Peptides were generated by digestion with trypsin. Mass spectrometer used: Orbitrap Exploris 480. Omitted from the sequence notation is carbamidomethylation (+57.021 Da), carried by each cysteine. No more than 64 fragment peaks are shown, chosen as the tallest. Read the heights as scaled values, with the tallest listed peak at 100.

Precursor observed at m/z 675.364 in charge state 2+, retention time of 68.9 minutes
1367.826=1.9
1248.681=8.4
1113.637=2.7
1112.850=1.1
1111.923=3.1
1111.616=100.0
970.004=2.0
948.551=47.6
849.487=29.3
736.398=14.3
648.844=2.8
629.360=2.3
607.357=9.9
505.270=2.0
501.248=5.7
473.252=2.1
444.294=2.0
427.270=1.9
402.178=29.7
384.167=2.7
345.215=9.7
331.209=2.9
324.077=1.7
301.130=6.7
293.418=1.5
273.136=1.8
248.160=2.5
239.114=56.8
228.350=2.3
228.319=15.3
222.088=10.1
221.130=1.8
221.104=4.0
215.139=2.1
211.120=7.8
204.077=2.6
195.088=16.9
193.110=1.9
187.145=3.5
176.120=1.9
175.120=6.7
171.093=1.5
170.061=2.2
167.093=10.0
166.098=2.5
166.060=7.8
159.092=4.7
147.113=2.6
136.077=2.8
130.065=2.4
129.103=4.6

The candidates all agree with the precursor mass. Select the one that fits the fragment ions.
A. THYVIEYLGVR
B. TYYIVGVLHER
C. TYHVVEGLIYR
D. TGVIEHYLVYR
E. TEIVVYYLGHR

Candidate A. The number of matched b and y ions is 12 for A, 2 for B, 6 for C, 2 for D and 2 for E.

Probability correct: 99%
Interpreted peaks:
m/z 175.120: y1
m/z 331.209: y3
m/z 444.294: y4
m/z 607.357: y5
m/z 736.398: y6
m/z 849.487: y7
m/z 948.551: y8
m/z 1111.616: y9
m/z 1248.681: y10
m/z 239.114: b2
m/z 402.178: b3
m/z 501.248: b4
m/z 427.270: y4-NH3
m/z 221.104: b2-H2O
m/z 384.167: b3-H2O
m/z 211.120: a2
m/z 473.252: a4
m/z 273.136: internal-HY-CO
m/z 301.130: internal-HY
m/z 505.270: internal-YVIE
m/z 136.077: immonium Y